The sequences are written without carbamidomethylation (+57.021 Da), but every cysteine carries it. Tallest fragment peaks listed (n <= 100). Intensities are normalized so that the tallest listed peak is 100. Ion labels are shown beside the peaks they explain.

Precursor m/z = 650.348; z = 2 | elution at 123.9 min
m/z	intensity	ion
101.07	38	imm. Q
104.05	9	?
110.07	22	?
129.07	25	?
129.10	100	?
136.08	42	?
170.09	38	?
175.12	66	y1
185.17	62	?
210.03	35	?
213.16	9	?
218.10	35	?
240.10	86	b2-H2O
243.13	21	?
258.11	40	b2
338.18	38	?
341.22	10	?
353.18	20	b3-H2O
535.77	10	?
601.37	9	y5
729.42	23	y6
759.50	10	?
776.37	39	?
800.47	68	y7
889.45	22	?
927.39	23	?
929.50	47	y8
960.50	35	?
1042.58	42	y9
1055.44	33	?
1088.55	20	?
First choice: EQLEAQLEIAR
Match confidence: 99%
PTMs: none; Calculated monoisotopic mass: 1298.6830 Da; Share of listed intensity explained: 41%; Bonds covered: 6 of 10; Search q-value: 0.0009; Protein's organism: Pseudomonas putida

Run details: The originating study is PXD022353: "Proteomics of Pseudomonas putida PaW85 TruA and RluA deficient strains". Sampled organism(s): Pseudomonas putida KT2440. Sample details: strain: PaW85 (KT2440 isogenic); material: whole cells; genotype: truA deletion; medium: M9 glucose + casamino acids; time: mid-log phase. Digestion: trypsin. Instrument used: LTQ Orbitrap XL.